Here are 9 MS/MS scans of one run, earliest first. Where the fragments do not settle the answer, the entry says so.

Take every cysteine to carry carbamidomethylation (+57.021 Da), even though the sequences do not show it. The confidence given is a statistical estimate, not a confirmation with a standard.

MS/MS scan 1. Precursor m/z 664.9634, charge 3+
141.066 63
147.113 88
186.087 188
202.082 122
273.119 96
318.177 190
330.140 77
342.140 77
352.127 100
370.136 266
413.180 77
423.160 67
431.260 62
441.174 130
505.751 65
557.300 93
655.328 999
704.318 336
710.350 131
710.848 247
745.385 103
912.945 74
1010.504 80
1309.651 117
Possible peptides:
- AGGSNAQPTTHQSTGS[Phospho]LGNK (50%)
- AGGSNAQPTTHQS[Phospho]TGSLGNK (25%)
- AGGSNAQPTTHQST[Phospho]GSLGNK (10%)
The peaks do not settle the modification site.
Protein match: Secretory carrier-associated membrane protein (scm-1, G5EED5)
Peak assignments for the leading candidate:
147.113,y1
186.087,b3
202.082,internal SN
273.119,b4
318.177,y3
330.140,internal GSNA
370.136,b5-NH3
413.180,y8-H2O²⁺
431.260,y4
441.174,b6-NH3
505.751,y10-H3PO4²⁺
557.300,y6-H3PO4
655.328,y13-H3PO4²⁺
704.318,y13²⁺
745.385,y8-H3PO4
1010.504,y10-H3PO4
1309.651,y13-H3PO4

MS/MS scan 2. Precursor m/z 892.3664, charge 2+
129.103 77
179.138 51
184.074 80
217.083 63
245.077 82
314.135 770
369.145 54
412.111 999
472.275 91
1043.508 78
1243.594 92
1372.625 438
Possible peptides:
- KATAQEGVEEAEEPS[Phospho]E (90%)
Modified residues: phosphorylation on S15
Monoisotopic mass: 1782.7197 Da
Protein match: UDENN domain-containing protein (CELE_T26A5.6, A0A8S4SRX5)
Peak assignments:
217.083,y2-H3PO4
314.135,y3-H3PO4
412.111,y3
1043.508,b10
1243.594,b12
1372.625,b13

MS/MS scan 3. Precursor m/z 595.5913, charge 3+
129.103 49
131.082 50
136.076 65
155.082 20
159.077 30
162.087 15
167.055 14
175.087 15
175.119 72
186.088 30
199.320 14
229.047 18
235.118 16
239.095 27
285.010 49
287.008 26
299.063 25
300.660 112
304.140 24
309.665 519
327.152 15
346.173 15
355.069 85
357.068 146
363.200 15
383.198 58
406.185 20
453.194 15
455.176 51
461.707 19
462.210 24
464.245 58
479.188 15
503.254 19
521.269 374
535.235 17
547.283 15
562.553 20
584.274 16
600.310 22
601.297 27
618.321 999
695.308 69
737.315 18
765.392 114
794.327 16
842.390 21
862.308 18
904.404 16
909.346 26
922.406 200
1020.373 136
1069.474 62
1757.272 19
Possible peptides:
- SAS[Phospho]PHSTSGQFPGTSTR (70%)
- SASPHSTS[Phospho]GQFPGTSTR (10%)
- SASPHS[Phospho]TSGQFPGTSTR (10%)
- SASPHST[Phospho]SGQFPGTSTR (5%)
The peaks do not settle the modification site.
Protein match: DUF4210 domain-containing protein (B0001.3, Q17412)
Peak assignments for the leading candidate:
131.082,a2
155.082,internal PG
159.077,b2
175.119,y1
186.088,internal GQ
235.118,internal PH
300.660,y6-H2O²⁺
309.665,y6²⁺
346.173,y3-NH3
363.200,y3
383.198,y7²⁺
461.707,b10-H3PO4²⁺
462.210,b5-H3PO4
464.245,y4
503.254,y5-H2O
521.269,y5
535.235,b11-H3PO4²⁺
600.310,y6-H2O
601.297,y6-NH3
618.321,y6
737.315,b8-H3PO4
765.392,y7
922.406,b10-H3PO4
1020.373,b10
1069.474,b11-H3PO4

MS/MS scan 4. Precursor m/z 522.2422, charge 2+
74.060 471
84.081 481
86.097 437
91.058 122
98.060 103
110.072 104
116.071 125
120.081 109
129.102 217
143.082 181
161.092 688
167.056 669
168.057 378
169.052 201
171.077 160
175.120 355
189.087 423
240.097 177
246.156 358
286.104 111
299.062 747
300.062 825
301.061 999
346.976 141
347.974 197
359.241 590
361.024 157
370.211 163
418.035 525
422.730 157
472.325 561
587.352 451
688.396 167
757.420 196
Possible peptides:
- TSS[Phospho]TDILAR (90%)
- TS[Phospho]STDILAR (5%)
The peaks do not settle the modification site.
Modified residues: phosphorylation on S3
Monoisotopic mass: 1042.4696 Da
Protein match: Sentrin-specific protease (ulp-1, Q09353)
Peak assignments for the leading candidate:
74.060,a1
86.097,imm L/I
161.092,a2
171.077,b2-H2O
175.120,y1
189.087,b2
246.156,y2
359.241,y3
422.730,y8-H3PO4²⁺
472.325,y4
587.352,y5
688.396,y6
757.420,y7-H3PO4

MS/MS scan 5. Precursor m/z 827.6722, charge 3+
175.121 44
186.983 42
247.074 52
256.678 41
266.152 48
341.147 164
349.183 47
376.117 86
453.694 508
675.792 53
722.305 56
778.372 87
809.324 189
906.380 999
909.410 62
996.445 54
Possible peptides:
- MDELEKYSSES[Phospho]PVPSEEDSSR (70%)
- MDELEKYSS[Phospho]ESPVPSEEDSSR (10%)
- MDELEKYS[Phospho]SESPVPSEEDSSR (5%)
The peaks do not settle the modification site.
Protein match: AO13 ankyrin (unc-44, Q17343)
Peak assignments for the leading candidate:
175.121,y1
247.074,b2
349.183,y3
376.117,b3
453.694,y8²⁺
722.305,y6
809.324,y7
906.380,y8
909.410,b7
996.445,b8

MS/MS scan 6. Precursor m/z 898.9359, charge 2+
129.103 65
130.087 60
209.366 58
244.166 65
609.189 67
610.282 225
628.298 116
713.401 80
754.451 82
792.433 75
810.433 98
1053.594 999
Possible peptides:
- TTSTS[Phospho]SVPTTPTGLAAPK (15%)
- TTS[Phospho]TSSVPTTPTGLAAPK (10%)
- TTSTSS[Phospho]VPTTPTGLAAPK (10%)
- TTST[Phospho]SSVPTTPTGLAAPK (10%)
The peaks do not settle the modification site.
Peak assignments for the leading candidate:
129.103,y1-H2O
130.087,y1-NH3
244.166,y2
754.451,y8
1053.594,y11

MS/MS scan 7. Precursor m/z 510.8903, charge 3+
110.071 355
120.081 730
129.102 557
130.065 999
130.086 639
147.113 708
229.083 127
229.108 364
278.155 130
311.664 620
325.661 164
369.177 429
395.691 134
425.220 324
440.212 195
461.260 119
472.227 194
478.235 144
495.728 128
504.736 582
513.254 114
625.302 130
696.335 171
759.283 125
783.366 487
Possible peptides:
- RTWS[Phospho]HSAAEFMK (70%)
- RT[Phospho]WSHSAAEFMK (30%)
The peaks do not settle the modification site.
Protein match: Putative RNA-binding protein EEED8.10 (fbxl-3, Q09299)
Peak assignments for the leading candidate:
110.071,imm H
120.081,imm F
129.102,y1-H2O
130.086,y1-NH3
147.113,y1
278.155,y2
325.661,b5-H3PO4²⁺
369.177,b6-H3PO4²⁺
425.220,y3
440.212,b8-H3PO4²⁺
478.235,precursor-H3PO4³⁺
504.736,b9-H3PO4²⁺
513.254,b4-H3PO4
625.302,y5
696.335,y6
783.366,y7

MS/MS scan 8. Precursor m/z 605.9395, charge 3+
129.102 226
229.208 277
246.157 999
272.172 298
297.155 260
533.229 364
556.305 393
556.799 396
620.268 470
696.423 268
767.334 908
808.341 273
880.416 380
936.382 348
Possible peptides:
- RQSTS[Phospho]PAQLFSGDDAR (65%)
- RQS[Phospho]TSPAQLFSGDDAR (15%)
- RQST[Phospho]SPAQLFSGDDAR (10%)
The peaks do not settle the modification site.
Protein match: G_PROTEIN_RECEP_F1_2 domain-containing protein (CELE_D1079.1, A0A3P6MYD2)
Peak assignments for the leading candidate:
246.157,y2
297.155,internal PAQ
533.229,y5
620.268,y6
767.334,y7
808.341,b7
880.416,y8
936.382,b8

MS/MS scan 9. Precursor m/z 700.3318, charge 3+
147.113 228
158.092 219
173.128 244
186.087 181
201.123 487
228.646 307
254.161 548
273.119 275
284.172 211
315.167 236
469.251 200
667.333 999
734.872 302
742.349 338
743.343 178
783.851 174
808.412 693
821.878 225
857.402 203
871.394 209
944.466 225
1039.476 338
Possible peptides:
- ISNAFTSLKDS[Phospho]ITGDNAHK (60%)
- ISNAFTS[Phospho]LKDSITGDNAHK (20%)
- ISNAFT[Phospho]SLKDSITGDNAHK (15%)
The peaks do not settle the modification site.
Protein match: Plant Late Embryo Abundant (LEA) related (lea-1, H2FLL1)
Peak assignments for the leading candidate:
147.113,y1
158.092,internal NA-CO
173.128,a2
186.087,internal NA
201.123,b2
273.119,internal SNA
284.172,y2
315.167,b3
469.251,y4
734.872,y14-H3PO4²⁺
742.349,y7
808.412,y15-H3PO4²⁺
857.402,y15²⁺
944.466,y18-H3PO4²⁺
1039.476,y10-H3PO4

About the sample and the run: Material from Caenorhabditis elegans was analysed. Sample details: material: whole animals, neuronal proteins labelled by TurboID; genotype: pan-neuronal pkc-1(A160E) gain of function; pan-neuronal TurboID; time: young adult; extract: streptavidin-enriched proteins, phosphopeptides. The protein sample was treated with trypsin for digestion. Mass spectrometer Q Exactive HF, fragmentation HCD.